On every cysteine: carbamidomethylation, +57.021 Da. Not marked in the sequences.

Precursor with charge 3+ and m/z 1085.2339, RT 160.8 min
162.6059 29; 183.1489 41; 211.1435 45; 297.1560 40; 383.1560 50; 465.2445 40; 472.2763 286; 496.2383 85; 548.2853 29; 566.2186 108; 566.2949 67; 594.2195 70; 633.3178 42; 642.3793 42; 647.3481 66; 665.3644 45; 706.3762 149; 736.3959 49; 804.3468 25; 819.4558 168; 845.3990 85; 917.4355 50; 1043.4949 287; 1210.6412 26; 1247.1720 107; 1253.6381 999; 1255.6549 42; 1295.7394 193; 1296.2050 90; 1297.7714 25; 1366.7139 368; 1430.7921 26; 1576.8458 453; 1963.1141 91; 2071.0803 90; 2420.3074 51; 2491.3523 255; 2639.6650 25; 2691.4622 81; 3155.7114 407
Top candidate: AVS(ph)GPATVASTAAQPAHFTLPITQLTGIPLDK
Posterior probability: 0.85
Alternatives: something unlisted, 0.15
Elemental formula: C143H234N37O47P
Theoretical neutral mass: 3252.6795 Da
Share of listed intensity explained: 24%
Bond coverage: 6 of 31
Explained peaks: 297.16 -> b4-H3PO4+, 465.24 -> b6-H3PO4+, 472.28 -> y4+, 566.29 -> b7-H3PO4+, 642.38 -> y6+, 665.36 -> b8-H3PO4+, 736.40 -> b9-H3PO4+, 1210.64 -> y23++, 1295.74 -> y12+, 2071.08 -> b22-H3PO4+, 2420.31 -> y23+, 2491.35 -> y24+, 2691.46 -> y26+

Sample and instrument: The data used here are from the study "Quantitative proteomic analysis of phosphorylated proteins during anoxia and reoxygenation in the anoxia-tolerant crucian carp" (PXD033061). The sample originates from Carassius carassius. Sample details: material: brain; extract: phosphopeptides (TiO2 enrichment). Protease used: trypsin. Acquired on Q Exactive.